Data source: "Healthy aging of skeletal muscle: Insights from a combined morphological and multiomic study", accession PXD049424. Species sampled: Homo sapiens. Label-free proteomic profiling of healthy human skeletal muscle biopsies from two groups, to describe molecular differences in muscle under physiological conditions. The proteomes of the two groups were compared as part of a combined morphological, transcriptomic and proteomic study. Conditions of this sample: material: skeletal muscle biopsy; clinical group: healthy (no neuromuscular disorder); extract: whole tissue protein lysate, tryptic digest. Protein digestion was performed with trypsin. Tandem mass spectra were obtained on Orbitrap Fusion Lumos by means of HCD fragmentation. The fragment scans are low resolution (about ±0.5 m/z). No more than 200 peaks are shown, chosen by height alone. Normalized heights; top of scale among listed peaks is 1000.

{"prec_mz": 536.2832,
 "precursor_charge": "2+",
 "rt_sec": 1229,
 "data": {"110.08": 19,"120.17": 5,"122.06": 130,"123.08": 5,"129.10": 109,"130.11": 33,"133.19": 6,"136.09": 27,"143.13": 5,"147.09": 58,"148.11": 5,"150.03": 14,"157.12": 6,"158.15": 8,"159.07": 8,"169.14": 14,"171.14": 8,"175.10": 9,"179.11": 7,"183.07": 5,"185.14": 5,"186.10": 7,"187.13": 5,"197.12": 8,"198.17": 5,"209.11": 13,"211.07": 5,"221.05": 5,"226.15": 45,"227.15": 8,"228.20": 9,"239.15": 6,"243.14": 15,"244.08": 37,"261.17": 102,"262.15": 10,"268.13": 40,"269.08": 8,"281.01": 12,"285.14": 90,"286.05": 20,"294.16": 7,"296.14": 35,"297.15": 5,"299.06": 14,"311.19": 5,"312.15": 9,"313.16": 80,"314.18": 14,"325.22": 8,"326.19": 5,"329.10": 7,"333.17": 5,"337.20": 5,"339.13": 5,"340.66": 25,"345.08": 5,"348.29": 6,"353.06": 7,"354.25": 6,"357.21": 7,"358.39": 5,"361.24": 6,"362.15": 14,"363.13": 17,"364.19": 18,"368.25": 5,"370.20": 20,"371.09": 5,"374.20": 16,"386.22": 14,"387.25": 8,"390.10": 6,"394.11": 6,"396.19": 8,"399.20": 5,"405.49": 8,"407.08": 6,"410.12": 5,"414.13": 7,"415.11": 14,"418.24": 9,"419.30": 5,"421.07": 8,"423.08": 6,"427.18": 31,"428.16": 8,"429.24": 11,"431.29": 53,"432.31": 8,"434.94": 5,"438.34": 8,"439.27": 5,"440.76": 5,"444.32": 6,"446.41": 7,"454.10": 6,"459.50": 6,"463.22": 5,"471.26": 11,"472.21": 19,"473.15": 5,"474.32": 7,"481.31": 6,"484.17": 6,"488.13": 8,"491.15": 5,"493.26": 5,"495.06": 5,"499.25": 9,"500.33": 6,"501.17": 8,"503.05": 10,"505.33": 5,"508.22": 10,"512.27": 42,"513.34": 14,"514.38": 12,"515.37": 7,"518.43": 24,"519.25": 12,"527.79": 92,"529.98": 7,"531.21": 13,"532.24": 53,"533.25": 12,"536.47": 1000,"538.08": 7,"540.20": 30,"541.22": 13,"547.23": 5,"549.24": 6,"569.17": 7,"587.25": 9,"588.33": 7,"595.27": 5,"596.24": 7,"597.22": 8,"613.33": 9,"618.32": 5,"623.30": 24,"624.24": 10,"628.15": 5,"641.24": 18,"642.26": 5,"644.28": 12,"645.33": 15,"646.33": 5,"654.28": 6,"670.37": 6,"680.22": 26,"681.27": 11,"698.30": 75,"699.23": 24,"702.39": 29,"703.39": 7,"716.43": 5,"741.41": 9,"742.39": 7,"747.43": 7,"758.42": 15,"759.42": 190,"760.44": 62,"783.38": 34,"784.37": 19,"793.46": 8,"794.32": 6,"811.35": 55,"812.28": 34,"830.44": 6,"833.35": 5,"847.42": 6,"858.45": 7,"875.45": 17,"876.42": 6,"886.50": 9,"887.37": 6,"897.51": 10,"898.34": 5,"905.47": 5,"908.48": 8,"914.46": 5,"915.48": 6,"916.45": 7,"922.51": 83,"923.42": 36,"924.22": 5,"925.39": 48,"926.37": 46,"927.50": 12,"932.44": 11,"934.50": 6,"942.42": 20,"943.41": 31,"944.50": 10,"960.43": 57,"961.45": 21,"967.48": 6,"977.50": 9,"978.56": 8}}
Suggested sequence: KC[Carbamidomethyl]AAD[Dehydrated]LGLNK - 65%; something else - 35%
What each peak is:
| m/z | ion |
|---|---|
| 129.10 | y1-H2O |
| 261.17 | y2 |
| 698.30 | b7 |
| 147.09 | y1 |
| 811.35 | b8 |
| 925.39 | b9 |
| 244.08 | y2-NH3 |
| 783.38 | y8 |
| 812.28 | b8 M+1 |
| 943.41 | y9 |
| 680.22 | b7-H2O |
| 699.23 | b7 M+1 |
| 472.21 | y9^2 |
| 784.37 | y8 M+1 |
| 374.20 | y3 |
| 681.27 | b7-H2O M+1 |
| 944.50 | y9 M+1 |